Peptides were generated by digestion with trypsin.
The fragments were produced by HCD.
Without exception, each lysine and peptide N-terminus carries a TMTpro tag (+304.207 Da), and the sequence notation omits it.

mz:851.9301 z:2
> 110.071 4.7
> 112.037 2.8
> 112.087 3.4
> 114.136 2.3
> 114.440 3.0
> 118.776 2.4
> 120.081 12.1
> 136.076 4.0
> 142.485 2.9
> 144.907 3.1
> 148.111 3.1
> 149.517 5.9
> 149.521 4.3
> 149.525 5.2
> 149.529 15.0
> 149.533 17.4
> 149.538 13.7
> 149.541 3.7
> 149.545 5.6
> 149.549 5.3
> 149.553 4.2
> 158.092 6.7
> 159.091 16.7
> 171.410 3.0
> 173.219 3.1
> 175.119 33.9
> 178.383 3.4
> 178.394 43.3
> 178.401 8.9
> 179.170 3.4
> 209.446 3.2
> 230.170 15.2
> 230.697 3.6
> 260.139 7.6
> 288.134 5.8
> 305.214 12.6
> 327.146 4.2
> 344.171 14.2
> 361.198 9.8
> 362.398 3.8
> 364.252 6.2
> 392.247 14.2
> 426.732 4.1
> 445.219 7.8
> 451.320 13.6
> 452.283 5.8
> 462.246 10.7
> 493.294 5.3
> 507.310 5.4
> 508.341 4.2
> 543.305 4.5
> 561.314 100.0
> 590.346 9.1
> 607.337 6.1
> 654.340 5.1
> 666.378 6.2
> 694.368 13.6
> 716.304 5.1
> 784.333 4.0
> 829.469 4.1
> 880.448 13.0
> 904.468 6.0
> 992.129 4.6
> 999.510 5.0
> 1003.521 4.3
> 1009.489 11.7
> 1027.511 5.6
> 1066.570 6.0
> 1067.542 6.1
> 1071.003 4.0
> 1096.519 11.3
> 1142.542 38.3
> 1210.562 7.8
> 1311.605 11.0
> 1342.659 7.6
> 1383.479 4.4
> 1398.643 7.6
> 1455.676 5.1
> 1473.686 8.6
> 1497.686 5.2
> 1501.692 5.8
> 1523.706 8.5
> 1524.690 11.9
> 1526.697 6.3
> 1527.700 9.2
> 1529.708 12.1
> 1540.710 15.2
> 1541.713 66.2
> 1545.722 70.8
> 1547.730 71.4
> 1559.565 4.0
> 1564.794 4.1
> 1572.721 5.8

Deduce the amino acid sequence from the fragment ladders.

The precursor at m/z 851.9301, charge 2+, has a neutral mass of 1701.846 Da.

y series, read from the C-terminus, starting from water plus a proton (19.018):
y1 175.119: +156.101 = R
y2 361.198: +186.079 = W
y3 462.246: +101.048 = T
y4 561.314: +99.068 = V
y? 1009.489: +448.175 = a stretch that the mass alone does not identify
y? 1096.519: +87.030 = S
y? 1210.562: +114.043 = N
y? 1311.605: +101.043 = T
From the final y ion to the full peptide (MH+): 391.25 = S with the terminal +304.21

From a start of one proton (1.007), the b ions read from the N-terminal end:
b1 392.247: +391.240 = S with the terminal +304.21
b2 493.294: +101.047 = T
b3 607.337: +114.043 = N
b4 694.368: +87.031 = S
b5 880.448: +186.080 = W
b6 1027.511: +147.063 = F
b7 1142.542: +115.031 = D
b9 1342.659: +200.117 = a gap (could be L/I + S, or T + V, in either order)
Spacing between the final b ion and MH+ minus water: 342.18 = a gap (could be R + W, in either order)

So the match is STNSWFDVTWR, and its mass works out to 1701.844 Da.

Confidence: 0.99
Fragment assignments:
175.119,y1
361.198,y2
462.246,y3
561.314,y4
1009.489,y7
1096.519,y8
1210.562,y9
1311.605,y10
392.247,b1
493.294,b2
607.337,b3
694.368,b4
880.448,b5
1027.511,b6
1142.542,b7
1342.659,b9
158.092,y1-NH3
344.171,y2-NH3
445.219,y3-NH3
543.305,y4-H2O
364.252,a1
666.378,a4
112.087,imm R-NH3
120.081,imm F
159.091,imm W
305.214,cleaved tag